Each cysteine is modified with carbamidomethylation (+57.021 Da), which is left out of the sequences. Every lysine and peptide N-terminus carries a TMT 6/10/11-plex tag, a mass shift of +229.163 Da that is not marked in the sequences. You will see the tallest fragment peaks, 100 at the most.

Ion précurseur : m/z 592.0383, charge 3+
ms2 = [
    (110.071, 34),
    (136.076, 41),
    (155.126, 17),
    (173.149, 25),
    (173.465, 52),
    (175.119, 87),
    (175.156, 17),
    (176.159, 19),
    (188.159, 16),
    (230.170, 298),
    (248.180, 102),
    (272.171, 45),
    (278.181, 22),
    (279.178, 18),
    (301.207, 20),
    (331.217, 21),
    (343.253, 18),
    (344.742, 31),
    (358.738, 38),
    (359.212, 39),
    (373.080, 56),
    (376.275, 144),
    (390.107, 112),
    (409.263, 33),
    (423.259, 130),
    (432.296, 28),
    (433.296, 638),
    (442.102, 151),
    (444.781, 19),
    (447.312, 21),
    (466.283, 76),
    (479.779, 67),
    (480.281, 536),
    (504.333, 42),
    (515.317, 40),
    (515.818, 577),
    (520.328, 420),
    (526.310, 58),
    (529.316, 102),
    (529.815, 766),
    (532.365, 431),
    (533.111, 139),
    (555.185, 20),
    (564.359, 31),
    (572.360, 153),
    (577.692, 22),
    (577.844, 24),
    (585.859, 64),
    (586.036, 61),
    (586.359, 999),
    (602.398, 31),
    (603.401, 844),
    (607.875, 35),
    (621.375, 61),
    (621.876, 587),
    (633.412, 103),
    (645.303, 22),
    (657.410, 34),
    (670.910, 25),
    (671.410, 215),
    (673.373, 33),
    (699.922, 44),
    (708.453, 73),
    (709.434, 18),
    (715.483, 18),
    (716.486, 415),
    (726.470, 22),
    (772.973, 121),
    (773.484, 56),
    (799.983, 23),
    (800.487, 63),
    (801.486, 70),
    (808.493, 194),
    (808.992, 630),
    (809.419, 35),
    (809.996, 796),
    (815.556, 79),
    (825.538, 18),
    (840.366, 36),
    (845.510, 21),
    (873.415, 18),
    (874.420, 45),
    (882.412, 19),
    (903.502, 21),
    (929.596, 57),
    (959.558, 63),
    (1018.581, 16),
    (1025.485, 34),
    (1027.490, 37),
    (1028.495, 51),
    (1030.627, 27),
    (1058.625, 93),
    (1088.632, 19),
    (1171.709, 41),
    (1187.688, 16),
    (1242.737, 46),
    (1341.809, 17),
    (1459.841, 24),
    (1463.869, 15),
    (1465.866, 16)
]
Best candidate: EKENVIAVGK
ID confidence: confident, 99%
Next best: none
Modifications: only the fixed ones
Formula: C71[13C]12H143N16[15N]3O22
Precursor error: -2.1 ppm
Protein's organism: Chaetomium thermophilum
Neutral mass: 1773.093 Da
Residues whose order the peaks leave open: none
Assignments: 230.170 [whole tag], 331.217 [a1], 358.738 [b2 2+], 359.212 [b1], 376.275 [y1], 423.259 [b3 2+], 433.296 [y2], 480.281 [b4 2+], 529.815 [b5 2+], 532.365 [y3], 577.844 [b6-NH3 2+], 586.036 [p-H2O 3+], 586.359 [b6 2+], 603.401 [y4], 621.876 [b7 2+], 671.410 [b8 2+], 699.922 [b9 2+], 708.453 [y9 2+], 716.486 [y5], 815.556 [y6], 845.510 [b3], 929.596 [y7], 959.558 [b4], 1030.627 [a5], 1058.625 [b5], 1171.709 [b6], 1242.737 [b7], 1341.809 [b8]

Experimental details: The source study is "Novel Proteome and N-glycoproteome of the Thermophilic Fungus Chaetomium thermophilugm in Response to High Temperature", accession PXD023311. The biological material was derived from Thermochaetoides thermophila. Experimental condition: strain: CGMCC 3.17990; material: mycelium; medium: CCM medium; time: 3 days growth; temperature: 30, 50 and 55 °C mixed in one TMT set; fraction: 5. The proteins were cleaved with trypsin. Spectra were recorded on Q Exactive Plus using HCD fragmentation.